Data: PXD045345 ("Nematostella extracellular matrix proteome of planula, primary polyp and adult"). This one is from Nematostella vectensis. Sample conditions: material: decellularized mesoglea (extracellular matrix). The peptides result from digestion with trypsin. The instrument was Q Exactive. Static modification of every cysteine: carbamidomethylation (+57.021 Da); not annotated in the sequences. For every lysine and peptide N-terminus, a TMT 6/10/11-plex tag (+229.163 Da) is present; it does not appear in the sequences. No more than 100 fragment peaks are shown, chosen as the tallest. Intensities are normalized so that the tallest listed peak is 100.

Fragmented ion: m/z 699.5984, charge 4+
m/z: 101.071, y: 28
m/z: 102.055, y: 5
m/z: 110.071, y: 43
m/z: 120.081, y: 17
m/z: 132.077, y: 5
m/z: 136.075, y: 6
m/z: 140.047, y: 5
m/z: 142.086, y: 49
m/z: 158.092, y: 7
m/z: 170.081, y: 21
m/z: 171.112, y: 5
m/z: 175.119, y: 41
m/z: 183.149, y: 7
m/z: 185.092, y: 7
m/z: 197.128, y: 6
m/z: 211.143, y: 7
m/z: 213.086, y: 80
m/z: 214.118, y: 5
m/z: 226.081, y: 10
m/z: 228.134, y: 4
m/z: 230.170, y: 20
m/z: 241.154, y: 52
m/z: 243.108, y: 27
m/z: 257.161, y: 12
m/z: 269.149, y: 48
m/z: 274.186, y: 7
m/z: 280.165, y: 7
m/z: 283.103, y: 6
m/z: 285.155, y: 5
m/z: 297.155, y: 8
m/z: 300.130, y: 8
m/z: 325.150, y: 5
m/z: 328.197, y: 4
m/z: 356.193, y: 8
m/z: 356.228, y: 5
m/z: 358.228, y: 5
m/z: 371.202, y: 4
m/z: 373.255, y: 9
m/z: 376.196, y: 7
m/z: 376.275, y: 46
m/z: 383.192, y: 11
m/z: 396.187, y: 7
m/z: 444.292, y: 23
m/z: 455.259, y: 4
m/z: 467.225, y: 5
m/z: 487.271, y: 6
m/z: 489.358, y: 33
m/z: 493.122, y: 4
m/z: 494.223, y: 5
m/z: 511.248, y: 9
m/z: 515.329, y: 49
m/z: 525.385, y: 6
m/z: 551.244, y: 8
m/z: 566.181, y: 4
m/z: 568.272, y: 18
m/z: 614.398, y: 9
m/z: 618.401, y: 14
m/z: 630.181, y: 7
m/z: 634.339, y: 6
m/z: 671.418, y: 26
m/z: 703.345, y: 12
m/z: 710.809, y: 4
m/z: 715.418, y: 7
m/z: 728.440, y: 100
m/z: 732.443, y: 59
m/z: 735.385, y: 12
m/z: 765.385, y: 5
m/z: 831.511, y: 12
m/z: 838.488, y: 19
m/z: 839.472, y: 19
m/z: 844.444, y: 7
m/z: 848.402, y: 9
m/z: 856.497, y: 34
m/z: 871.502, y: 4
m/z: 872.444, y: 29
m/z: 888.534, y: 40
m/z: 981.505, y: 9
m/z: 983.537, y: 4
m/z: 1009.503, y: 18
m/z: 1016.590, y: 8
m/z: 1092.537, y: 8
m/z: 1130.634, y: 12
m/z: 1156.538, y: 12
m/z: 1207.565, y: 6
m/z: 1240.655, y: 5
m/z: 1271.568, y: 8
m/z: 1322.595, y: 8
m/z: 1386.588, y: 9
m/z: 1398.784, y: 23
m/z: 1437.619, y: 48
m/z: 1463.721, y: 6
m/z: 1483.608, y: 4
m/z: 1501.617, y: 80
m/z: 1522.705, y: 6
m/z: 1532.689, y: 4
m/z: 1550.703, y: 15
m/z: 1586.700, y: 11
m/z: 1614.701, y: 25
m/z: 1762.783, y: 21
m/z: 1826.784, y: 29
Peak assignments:
175.12	y1
274.19	y2
373.26	y3
444.29	y4
515.33	y5
614.40	y6
671.42	y7
728.44	y8
856.50	y9
358.23	b1
487.27	b2
634.34	b3
735.39	b4
872.44	b5
1009.50	b6
1156.54	b7
1271.57	b8
1386.59	b9
1501.62	b10
1614.70	b11
1826.78	b13
158.09	y1-17
257.16	y2-17
356.23	y3-17
839.47	y9-17
1092.54	b7-64
1207.57	b8-64
1322.60	b9-64
1437.62	b10-64
1483.61	b10-18
1550.70	b11-64
1762.78	b13-64
844.44	a5
981.51	a6
1586.70	a11
214.12	int(GGV)
228.13	int(GVA)
243.11	int(QGG)
285.16	int(GGVA)
356.19	int(IQGG)
493.12	int(M(ox)DDD)
511.25	int(PDIQG)
568.27	int(PDIQGG)
101.07	Imm-Q
102.06	Imm-E
110.07	Imm-H
120.08	Imm-F
230.17	cleaved tag
ID: QEFTHHM(ox)DDDLPDIQGGVAAVVR
Confidence: 99%
Modified residues: oxidation on M7; Backbone bonds with an ion: 21 of 22; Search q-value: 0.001; From protein: Uncharacterized protein (NEMVEDRAFT_v1g197490, A7RI76); Organism: Nematostella vectensis